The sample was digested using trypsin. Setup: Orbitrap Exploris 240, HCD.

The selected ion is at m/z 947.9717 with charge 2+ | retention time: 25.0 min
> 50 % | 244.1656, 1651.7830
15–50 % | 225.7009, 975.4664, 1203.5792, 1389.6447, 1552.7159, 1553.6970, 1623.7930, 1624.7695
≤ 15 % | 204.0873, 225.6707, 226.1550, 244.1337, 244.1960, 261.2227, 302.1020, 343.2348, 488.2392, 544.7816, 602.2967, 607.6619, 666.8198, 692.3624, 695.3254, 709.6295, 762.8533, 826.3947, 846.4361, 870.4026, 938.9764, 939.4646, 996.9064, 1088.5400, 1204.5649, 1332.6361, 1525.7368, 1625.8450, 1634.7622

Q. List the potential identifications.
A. RPC[+71.0371]FSALELDEGYVPK
Estimated probability: 99%
Runners-up: none

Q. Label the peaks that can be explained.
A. y2 (244.1656) | y3 (343.2348) | y6 (692.3624) | b7 (846.4361) | b8 (975.4664) | b8 2+ (488.2392) | b9 2+ (544.7816) | b10 (1203.5792) | b10 2+ (602.2967) | b11 (1332.6361) | b11 2+ (666.8198) | b12 (1389.6447) | b12 2+ (695.3254) | b13 (1552.7159) | b14 (1651.7830) | b14 2+ (826.3947) | y2-H2O (226.1550) | y14-H2O (1623.7930) | y14-NH3 (1624.7695) | b14-NH3 (1634.7622) | precursor-H2O 2+ (938.9764) | precursor-NH3 2+ (939.4646)

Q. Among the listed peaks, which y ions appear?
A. y2, y3 and y6.

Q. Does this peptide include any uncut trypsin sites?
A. Missed sites: 0.

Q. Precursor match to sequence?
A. The m/z calculates to 947.9720, so the error is -0.3 ppm.

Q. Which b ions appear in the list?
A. b7, b8, b9, b10, b11, b12, b13 and b14.